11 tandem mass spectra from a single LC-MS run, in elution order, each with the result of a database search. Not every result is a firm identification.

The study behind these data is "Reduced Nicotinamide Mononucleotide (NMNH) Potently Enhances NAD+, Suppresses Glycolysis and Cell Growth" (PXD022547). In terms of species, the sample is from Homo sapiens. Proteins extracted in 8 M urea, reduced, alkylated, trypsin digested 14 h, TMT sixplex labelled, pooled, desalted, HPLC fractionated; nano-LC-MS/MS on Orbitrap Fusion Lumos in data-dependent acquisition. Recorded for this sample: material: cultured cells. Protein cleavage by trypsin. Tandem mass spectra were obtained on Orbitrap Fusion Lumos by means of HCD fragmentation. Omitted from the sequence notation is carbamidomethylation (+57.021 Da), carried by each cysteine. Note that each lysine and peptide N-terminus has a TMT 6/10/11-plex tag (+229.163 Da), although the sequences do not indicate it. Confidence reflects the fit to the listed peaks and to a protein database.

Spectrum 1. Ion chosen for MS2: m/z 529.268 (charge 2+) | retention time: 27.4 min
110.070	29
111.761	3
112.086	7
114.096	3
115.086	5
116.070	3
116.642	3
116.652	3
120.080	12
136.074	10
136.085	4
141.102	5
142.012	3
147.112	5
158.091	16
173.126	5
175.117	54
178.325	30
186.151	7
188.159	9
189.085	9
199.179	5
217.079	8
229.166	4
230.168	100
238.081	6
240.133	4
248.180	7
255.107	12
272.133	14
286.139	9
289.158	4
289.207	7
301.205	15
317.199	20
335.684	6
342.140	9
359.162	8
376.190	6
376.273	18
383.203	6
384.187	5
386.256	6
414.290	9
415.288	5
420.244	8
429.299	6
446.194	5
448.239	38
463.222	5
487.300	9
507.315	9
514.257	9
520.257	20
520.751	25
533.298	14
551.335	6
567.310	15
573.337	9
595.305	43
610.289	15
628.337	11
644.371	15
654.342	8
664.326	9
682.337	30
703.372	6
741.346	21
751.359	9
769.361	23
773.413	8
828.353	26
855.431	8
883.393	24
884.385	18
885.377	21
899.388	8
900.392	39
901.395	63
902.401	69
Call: SMFSSNR, probability 99%
Bond coverage: 6 of 6; Residues the ladder does not order: none
Assigned peaks:
* 112.09 = imm. R-NH3
* 120.08 = imm. F
* 158.09 = y1-NH3
* 175.12 = y1
* 230.17 = intact tag
* 272.13 = y2-NH3
* 289.16 = y2
* 289.21 = a1
* 317.20 = b1
* 359.16 = y3-NH3
* 376.19 = y3
* 420.24 = a2
* 446.19 = y4-NH3
* 448.24 = b2
* 463.22 = y4
* 520.26 = prec-H2O++
* 520.75 = prec-NH3++
* 567.31 = a3
* 595.31 = b3
* 610.29 = y5
* 654.34 = a4
* 664.33 = b4-H2O
* 682.34 = b4
* 751.36 = b5-H2O
* 769.36 = b5
Looks chimeric with: TIEAEAAHGTVTR/3 at m/z 528.96, with y5 533.30, b3 573.34, b4 644.37, b5 773.41

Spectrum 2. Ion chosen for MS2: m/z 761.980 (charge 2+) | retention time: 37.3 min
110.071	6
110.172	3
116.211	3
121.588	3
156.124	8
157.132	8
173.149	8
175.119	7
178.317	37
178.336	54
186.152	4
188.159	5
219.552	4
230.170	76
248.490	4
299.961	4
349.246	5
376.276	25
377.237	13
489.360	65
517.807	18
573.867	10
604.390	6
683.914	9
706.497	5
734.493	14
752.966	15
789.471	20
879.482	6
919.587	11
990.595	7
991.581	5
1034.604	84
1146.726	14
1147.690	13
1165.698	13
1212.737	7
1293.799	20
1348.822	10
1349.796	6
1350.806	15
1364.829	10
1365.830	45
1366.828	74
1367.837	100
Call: FKGQDLK, probability 98%
Bond coverage: 5 of 6; Residues the ladder does not order: G3-Q4
Assigned peaks:
* 230.17 = intact tag
* 349.25 = a1
* 376.28 = y1
* 377.24 = b1
* 489.36 = y2
* 517.81 = b5++
* 573.87 = y6++
* 604.39 = y3
* 706.50 = a2
* 734.49 = b2
* 789.47 = y5
* 919.59 = b4
* 1034.60 = b5
* 1146.73 = y6
* 1147.69 = b6

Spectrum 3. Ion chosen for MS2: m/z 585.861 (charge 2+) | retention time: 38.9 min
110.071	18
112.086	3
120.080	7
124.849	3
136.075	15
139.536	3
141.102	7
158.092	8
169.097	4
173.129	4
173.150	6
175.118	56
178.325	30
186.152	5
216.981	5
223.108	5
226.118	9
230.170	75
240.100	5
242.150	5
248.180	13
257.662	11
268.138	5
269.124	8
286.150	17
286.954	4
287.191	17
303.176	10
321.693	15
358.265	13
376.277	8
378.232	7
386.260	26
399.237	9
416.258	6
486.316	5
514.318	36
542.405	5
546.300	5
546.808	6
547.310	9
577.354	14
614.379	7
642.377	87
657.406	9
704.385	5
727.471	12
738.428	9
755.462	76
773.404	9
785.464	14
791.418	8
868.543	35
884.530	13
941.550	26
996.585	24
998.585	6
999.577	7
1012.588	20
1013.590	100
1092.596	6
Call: GVQQLIQR, probability 99%
Bond coverage: 7 of 7; Residues the ladder does not order: none
Assigned peaks:
* 112.09 = imm. R-NH3
* 158.09 = y1-NH3
* 175.12 = y1
* 230.17 = intact tag
* 242.15 = int QL
* 286.15 = y2-NH3
* 287.19 = b1
* 303.18 = y2
* 358.27 = a2
* 386.26 = b2
* 399.24 = y3-NH3
* 416.26 = y3
* 486.32 = a3
* 514.32 = b3
* 577.35 = prec-NH3++
* 614.38 = a4
* 642.38 = b4
* 657.41 = y5
* 727.47 = a5
* 738.43 = b5-NH3
* 755.46 = b5
* 785.46 = y6
* 868.54 = b6
* 884.53 = y7

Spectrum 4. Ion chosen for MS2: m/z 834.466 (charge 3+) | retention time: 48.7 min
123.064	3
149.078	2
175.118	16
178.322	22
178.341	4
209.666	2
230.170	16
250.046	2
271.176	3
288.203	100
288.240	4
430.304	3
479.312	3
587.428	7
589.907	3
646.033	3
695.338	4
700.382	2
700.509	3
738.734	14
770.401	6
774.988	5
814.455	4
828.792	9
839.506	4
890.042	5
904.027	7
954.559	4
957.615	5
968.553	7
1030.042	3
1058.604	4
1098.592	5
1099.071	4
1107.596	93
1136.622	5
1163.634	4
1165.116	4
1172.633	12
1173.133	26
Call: KLQEFSKEEEYDIR, probability 99%
Bond coverage: 9 of 13; Residues the ladder does not order: Q3-E4, F5-K7, Y11-D12
Assigned peaks:
* 175.12 = y1
* 230.17 = intact tag
* 271.18 = y2-NH3
* 288.20 = y2
* 479.31 = b4++
* 587.43 = b1
* 695.34 = y5
* 700.51 = b2
* 774.99 = b7++
* 828.79 = prec-NH3+++
* 839.51 = b8++
* 904.03 = b9++
* 957.62 = b4
* 968.55 = b10++
* 1098.59 = b12-H2O++
* 1099.07 = b12-NH3++
* 1107.60 = b12++

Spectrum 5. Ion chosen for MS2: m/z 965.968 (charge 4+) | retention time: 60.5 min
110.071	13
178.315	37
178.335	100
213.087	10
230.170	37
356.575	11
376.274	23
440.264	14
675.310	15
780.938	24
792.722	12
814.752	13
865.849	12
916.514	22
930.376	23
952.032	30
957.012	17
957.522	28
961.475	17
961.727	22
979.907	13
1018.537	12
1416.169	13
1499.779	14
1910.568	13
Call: DSQDASAEQSDHDDEVASLASASGGFGTKVPAPR, probability 60%
Assigned peaks:
* 110.07 = imm. H
* 230.17 = intact tag
* 440.26 = y4
* 675.31 = b4
* 780.94 = y14++
* 865.85 = b14++
* 916.51 = y17++
* 930.38 = b15++
* 952.03 = y18++
* 961.48 = prec-H2O++++
* 961.73 = prec-H2O++++ isotope
* 979.91 = b16++

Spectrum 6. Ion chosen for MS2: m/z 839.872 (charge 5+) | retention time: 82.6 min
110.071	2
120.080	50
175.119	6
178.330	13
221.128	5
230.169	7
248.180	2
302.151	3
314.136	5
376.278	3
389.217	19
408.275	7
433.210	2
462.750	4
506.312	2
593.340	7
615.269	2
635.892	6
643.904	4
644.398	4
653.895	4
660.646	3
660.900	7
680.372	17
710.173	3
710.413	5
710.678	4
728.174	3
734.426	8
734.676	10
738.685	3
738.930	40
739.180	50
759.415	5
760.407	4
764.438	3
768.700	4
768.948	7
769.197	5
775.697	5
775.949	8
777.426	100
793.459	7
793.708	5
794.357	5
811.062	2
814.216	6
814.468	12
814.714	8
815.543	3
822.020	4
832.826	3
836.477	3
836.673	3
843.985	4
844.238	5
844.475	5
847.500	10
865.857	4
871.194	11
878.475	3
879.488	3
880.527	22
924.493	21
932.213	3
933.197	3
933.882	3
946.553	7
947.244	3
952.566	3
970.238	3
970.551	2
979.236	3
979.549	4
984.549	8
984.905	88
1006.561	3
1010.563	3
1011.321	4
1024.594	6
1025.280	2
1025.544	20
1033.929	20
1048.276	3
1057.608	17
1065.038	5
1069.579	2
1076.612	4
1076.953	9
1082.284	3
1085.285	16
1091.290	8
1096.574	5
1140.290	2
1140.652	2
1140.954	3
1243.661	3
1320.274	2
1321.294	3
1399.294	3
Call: LKDEVLKETVSQRPGATVPTDFATFPSSAFLR, probability 90%
Bond coverage: 14 of 31; Residues the ladder does not order: L1-D3, E4-E8, T9-T17, P19-T20, A29-L31
Assigned peaks:
* 120.08 = imm. F
* 175.12 = y1
* 230.17 = intact tag
* 314.14 = int PTD
* 389.22 = y7++
* 408.28 = b3++
* 433.21 = int TFPS
* 462.75 = y8++
* 506.31 = y4
* 593.34 = y5
* 680.37 = y6
* 759.42 = y7-H2O
* 760.41 = y7-NH3
* 777.43 = y7
* 815.54 = b3
* 822.02 = b8++
* 836.48 = prec-NH3^5
* 836.67 = prec-NH3^5 isotope
* 847.50 = b17+++
* 880.53 = b18+++
* 924.49 = y8
* 946.55 = b20+++
* 984.91 = b21+++
* 1025.54 = y9
* 1033.93 = b22+++
* 1057.61 = b23+++
* 1091.29 = b24+++
* 1096.57 = y10
* 1243.66 = y11
* 1320.27 = b18++

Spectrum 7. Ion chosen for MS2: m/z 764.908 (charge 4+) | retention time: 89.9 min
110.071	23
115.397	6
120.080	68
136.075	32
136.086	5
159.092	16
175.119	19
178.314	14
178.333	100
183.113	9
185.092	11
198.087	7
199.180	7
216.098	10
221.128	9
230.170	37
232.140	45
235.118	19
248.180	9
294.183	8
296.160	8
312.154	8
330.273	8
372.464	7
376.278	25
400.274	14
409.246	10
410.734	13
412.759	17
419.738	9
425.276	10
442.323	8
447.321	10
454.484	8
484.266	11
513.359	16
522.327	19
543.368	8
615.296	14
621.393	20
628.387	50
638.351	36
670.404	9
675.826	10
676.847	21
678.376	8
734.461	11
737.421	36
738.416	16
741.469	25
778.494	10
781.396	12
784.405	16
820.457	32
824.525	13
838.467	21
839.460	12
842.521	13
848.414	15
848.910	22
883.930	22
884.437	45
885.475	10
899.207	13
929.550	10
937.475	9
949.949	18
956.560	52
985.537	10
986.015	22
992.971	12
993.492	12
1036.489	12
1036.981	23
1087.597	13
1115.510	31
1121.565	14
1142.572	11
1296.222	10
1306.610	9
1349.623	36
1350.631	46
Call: GIIDLTNMPPTILVPHPGGTSTPPMDR, probability 90%
Bond coverage: 12 of 26; Residues the ladder does not order: G1-I2, P9-I12, L13-V14, P15-H16, P17-T22, P23-D26
Assigned peaks:
* 110.07 = imm. H
* 175.12 = y1
* 198.09 = int GGT-H2O
* 216.10 = int GGT
* 230.17 = intact tag
* 296.16 = int PPT
* 400.27 = b2
* 409.25 = int PPTI
* 425.28 = int PTIL
* 513.36 = b3
* 522.33 = int PPTIL
* 615.30 = y5
* 621.39 = int PPTILV
* 628.39 = b4
* 741.47 = b5
* 781.40 = y15++
* 842.52 = b6
* 956.56 = b7
* 1087.60 = b8
* 1115.51 = y11
* 1349.62 = y13
* 1350.63 = y13 isotope

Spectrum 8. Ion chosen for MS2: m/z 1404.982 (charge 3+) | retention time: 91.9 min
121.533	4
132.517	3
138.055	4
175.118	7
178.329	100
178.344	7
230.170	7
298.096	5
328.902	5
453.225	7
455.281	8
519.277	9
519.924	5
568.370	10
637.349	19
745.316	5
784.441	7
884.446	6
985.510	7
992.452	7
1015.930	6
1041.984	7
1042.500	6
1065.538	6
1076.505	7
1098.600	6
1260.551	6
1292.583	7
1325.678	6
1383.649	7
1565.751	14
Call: M(ox)AAISESNINLCGSHCGVSIGEDGPSQMALEDLAMFR, probability 60%
Assigned peaks:
* 175.12 = y1
* 230.17 = intact tag
* 453.23 = y3
* 455.28 = b3-CH4SO
* 519.28 = b3
* 637.35 = y5
* 985.51 = b8-CH4SO
* 1015.93 = b17-NH3++
* 1065.54 = y9
* 1098.60 = b9-CH4SO
* 1260.55 = y23++
* 1383.65 = prec-CH4SO+++
* 1565.75 = y14

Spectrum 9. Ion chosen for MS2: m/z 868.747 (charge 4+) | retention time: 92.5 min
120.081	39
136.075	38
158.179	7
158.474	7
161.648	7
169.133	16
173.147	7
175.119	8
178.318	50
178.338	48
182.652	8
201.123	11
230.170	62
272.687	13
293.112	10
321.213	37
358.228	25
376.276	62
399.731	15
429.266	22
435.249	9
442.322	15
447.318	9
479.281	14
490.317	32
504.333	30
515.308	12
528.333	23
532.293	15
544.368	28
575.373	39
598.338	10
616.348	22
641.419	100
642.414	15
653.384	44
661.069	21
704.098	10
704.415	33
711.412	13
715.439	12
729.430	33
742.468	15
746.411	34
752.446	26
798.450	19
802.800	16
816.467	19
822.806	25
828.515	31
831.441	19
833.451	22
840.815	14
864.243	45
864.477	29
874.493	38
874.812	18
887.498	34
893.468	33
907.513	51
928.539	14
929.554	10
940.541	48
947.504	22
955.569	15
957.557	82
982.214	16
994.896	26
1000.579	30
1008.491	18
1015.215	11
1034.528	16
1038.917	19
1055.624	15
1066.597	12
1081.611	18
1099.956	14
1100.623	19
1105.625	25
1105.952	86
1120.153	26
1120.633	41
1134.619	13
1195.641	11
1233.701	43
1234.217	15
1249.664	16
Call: QAVSMFLGAVEEAKKEGGTVVYGGK, probability 99%
Bond coverage: 19 of 24; Residues the ladder does not order: S4-M5, G8-A9
Assigned peaks:
* 120.08 = imm. F
* 136.08 = imm. Y
* 201.12 = int TV
* 230.17 = intact tag
* 358.23 = b1
* 376.28 = y1
* 429.27 = b2
* 490.32 = y3
* 528.33 = b3
* 598.34 = y10++
* 653.38 = y4
* 661.07 = y13+++
* 704.10 = y14+++
* 746.41 = b5
* 752.45 = y5
* 802.80 = b16+++
* 822.81 = y18+++
* 840.82 = b18+++
* 864.24 = prec-H2O++++
* 864.48 = prec-NH3++++
* 874.49 = b19+++
* 893.47 = b6
* 907.51 = b20+++
* 940.54 = b21+++
* 955.57 = y12++
* 982.21 = y22+++
* 994.90 = b22+++
* 1038.92 = y24+++
* 1055.62 = y14++
* 1066.60 = y9
* 1120.15 = y15++
* 1134.62 = b9
* 1195.64 = y10
* 1233.70 = b10

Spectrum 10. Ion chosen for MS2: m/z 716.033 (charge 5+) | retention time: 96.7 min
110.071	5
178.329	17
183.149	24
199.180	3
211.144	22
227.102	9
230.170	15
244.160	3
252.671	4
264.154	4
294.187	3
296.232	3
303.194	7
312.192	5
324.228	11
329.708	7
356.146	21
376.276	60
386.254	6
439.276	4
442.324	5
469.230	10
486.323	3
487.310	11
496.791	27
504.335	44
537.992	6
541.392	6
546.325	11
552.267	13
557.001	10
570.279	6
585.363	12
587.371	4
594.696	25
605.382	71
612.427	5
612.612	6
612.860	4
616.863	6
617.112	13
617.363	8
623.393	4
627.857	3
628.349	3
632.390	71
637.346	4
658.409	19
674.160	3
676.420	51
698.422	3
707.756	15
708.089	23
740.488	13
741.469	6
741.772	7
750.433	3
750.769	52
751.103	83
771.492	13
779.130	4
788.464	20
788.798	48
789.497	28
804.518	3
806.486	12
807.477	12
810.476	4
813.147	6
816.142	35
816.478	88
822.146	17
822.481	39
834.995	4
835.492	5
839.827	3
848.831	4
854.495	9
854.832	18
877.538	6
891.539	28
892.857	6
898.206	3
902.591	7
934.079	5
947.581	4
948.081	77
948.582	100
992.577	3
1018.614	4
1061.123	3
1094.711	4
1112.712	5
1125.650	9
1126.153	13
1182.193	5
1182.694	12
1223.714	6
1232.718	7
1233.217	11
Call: VLVAQHDVYKGLLPEELTPLILATQK, probability 99%
Bond coverage: 23 of 25; Residues the ladder does not order: V1-L2, P14-E15
Assigned peaks:
* 110.07 = imm. H
* 183.15 = int LP-CO
* 211.14 = int LP
* 227.10 = int PE
* 230.17 = intact tag
* 244.16 = y2-NH3++
* 252.67 = y2++
* 294.19 = y3-H2O++
* 303.19 = y3++
* 312.19 = int LTP
* 324.23 = int LLP
* 329.71 = y4-H2O++
* 356.15 = int PEE
* 376.28 = y1
* 386.25 = y5-H2O++
* 439.28 = b6++
* 442.32 = b2
* 469.23 = int LPEE
* 486.32 = y2-H2O
* 487.31 = y2-NH3
* 496.79 = b7++
* 504.34 = y2
* 537.99 = b10+++
* 541.39 = b3
* 546.33 = b8++
* 557.00 = b11+++
* 570.28 = int PEELT
* 587.37 = y3-H2O
* 594.70 = b12+++
* 605.38 = y3
* 612.43 = b4
* 627.86 = b9++
* 632.39 = b13+++
* 658.41 = y4-H2O
* 676.42 = y4
* 707.76 = b15+++
* 708.09 = b15+++ isotope
* 740.49 = b5
* 750.77 = b16+++
* 751.10 = b16+++ isotope
* 771.49 = y5-H2O
* 788.46 = b17+++
* 788.80 = b17+++ isotope
* 789.50 = y5
* 806.49 = b10++
* 822.15 = b18+++
* 822.48 = b18+++ isotope
* 835.00 = b11++
* 835.49 = b11++ isotope
* 854.50 = b19+++
* 854.83 = b19+++ isotope
* 891.54 = b12++
* 902.59 = y6
* 948.08 = b13++
* 948.58 = b13++ isotope
* 992.58 = b7
* 1061.12 = b15++
* 1094.71 = y8-H2O
* 1125.65 = b16++
* 1126.15 = b16++ isotope
* 1182.19 = b17++
* 1182.69 = b17++ isotope
* 1223.71 = b18-H2O++
* 1232.72 = b18++
* 1233.22 = b18++ isotope

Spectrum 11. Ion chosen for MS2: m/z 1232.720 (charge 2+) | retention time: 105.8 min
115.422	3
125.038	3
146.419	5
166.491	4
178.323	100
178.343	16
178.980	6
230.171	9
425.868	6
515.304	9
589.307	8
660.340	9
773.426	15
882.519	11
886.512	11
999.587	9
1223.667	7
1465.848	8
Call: TEEAILISLAALQPGLIQAGAR, probability 90%
Bond coverage: 6 of 21; Residues the ladder does not order: T1-E3, S8-Q13, P14-R22
Assigned peaks:
* 230.17 = intact tag
* 589.31 = b3
* 660.34 = b4
* 773.43 = b5
* 882.52 = y9
* 886.51 = b6
* 999.59 = b7
* 1465.85 = y15